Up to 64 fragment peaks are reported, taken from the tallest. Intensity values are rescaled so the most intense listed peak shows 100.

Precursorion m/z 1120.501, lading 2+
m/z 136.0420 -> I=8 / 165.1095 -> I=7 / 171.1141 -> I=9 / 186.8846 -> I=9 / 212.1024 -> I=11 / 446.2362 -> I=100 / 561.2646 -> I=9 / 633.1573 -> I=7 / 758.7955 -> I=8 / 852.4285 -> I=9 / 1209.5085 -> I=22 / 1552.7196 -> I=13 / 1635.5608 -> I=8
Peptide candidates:
- GLGEM[Oxidation]NATQLWETTMDPSSR - 0.60
Annotated peaks: b2 at 171.1141; y4 at 446.2362; y5 at 561.2646; y10 at 1209.5085

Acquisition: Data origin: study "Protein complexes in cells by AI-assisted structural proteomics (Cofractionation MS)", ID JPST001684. The sample under study is from Bacillus subtilis subsp. subtilis str. 168. Conditions of this sample: strain: 168. The proteins had been digested by trypsin. Acquired on Q Exactive.